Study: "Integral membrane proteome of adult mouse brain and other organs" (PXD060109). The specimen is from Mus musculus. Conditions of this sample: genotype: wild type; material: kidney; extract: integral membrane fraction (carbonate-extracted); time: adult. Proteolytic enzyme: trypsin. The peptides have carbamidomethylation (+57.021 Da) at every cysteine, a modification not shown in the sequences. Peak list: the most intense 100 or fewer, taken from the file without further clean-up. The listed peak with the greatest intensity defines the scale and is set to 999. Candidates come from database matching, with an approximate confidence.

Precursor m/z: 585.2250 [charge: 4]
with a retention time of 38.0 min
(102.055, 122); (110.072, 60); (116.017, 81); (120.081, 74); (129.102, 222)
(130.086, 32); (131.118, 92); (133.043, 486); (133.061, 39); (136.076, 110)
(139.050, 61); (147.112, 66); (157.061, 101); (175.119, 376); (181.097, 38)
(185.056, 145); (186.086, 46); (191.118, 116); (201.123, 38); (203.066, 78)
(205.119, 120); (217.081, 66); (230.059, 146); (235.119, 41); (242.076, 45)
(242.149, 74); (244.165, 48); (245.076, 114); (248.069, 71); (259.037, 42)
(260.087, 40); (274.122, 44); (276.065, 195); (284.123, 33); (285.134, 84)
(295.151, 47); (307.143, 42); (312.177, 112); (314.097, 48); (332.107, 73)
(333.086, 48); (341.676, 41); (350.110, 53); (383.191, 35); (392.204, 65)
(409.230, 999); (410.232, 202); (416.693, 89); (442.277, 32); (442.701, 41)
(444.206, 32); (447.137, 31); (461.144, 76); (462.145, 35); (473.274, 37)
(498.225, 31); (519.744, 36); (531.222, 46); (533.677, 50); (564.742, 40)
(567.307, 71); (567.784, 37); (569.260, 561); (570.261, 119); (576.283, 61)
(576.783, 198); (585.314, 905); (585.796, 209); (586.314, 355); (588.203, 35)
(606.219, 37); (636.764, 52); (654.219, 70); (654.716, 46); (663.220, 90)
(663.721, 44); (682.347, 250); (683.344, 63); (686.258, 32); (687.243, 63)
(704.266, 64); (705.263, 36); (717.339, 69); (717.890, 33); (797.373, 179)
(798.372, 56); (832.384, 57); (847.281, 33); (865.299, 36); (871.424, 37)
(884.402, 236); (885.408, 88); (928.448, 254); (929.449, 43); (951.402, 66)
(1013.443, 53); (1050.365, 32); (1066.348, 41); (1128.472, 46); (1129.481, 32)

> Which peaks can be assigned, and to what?
* 409.230 = y(3)
* 569.260 = y(4)
* 133.043 = a(1)
* 175.119 = y(1)
* 682.347 = y(5)
* 884.402 = y(7)
* 410.232 = y(3) 13C
* 276.065 = b(2)
* 797.373 = y(6)
* 185.056 = internal-SD-H2O
* 102.055 = immonium E
* 205.119 = y(3)^2
* 570.261 = y(4) 13C
* 245.076 = internal-DE
* 312.177 = y(2)
* 663.220 = b(12)^2
* 885.408 = y(7) 13C
* 285.134 = y(4)^2
* 203.066 = internal-SD
* 461.144 = b(4)
* 332.107 = internal-SDE
* 248.069 = a(2)
* 654.219 = b(12)-H2O^2
* 217.081 = internal-ES
* 392.204 = y(3)-NH3
* 704.266 = b(6)
* 683.344 = y(5) 13C
* 687.243 = b(6)-NH3
* 110.072 = immonium H
* 798.372 = y(6) 13C
* 1013.443 = y(8)
* 636.764 = y(11)^2
* 533.677 = b(9)^2
* 333.086 = b(3)
* 314.097 = internal-SDE-H2O
* 295.151 = y(2)-NH3
* 186.086 = internal-GQ
* 654.716 = b(12)-H2O^2 13C
* 1128.472 = y(9)
* 242.076 = internal-SDG-H2O
* 663.721 = b(12)^2 13C
* 274.122 = internal-LC
* 235.119 = internal-PH
* 442.701 = y(7)^2
* 341.676 = y(5)^2
* 1066.348 = b(9)
* 564.742 = y(9)^2
* 260.087 = internal-SDG
* 705.263 = b(6) 13C
* 462.145 = b(4) 13C
* 1129.481 = y(9) 13C
* 686.258 = b(6)-H2O
* 447.137 = internal-DESD
* 498.225 = y(8)-H2O^2

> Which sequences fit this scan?
CDGQKDCSDGSDESDLCPHR
Estimated confidence: 0.99
Could also be: n/a